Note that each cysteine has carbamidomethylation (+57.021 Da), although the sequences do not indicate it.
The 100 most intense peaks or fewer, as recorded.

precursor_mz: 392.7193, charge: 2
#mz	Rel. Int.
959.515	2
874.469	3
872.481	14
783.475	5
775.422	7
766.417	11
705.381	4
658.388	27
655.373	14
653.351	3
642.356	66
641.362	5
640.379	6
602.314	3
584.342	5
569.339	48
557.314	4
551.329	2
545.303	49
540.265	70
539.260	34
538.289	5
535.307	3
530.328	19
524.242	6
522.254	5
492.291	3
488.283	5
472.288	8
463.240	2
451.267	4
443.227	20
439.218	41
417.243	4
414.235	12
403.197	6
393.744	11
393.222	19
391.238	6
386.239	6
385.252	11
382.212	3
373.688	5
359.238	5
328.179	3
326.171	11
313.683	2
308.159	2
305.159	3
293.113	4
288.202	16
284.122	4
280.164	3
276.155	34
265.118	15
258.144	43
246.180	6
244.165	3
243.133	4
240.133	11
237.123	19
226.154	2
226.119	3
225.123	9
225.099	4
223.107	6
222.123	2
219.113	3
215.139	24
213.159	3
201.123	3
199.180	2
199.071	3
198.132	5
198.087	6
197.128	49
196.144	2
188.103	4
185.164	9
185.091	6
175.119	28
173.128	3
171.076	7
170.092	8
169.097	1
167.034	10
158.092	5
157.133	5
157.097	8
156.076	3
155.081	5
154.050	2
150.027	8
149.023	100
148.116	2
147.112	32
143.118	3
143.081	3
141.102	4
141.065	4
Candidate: AAPGEALR
Reliability: 90%
Other contenders: QSPSPLR [5%]
Modified residues: none | Formula: C33H57N11O11 | Theoretical neutral mass: 783.4239 Da | Precursor mass error: +0.2 ppm | Intensity explained: 16% | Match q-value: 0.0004 | Taxon: Homo sapiens | Observed mass: 783.424 Da | Stretches of unproven order: none
What each peak is (first sequence):
642.356,y6
545.303,y5
175.119,y1
288.202,y2
240.133,b3
359.238,y3
488.283,y4
158.092,y1-NH3
143.081,b2
222.123,b3-H2O

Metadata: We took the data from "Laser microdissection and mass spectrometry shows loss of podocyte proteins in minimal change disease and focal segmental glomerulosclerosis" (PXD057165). Species: Homo sapiens. The sample: material: kidney glomeruli (laser-microdissected, FFPE biopsy); clinical group: membranous nephropathy. Cleavage enzyme: trypsin. MS used: Q Exactive.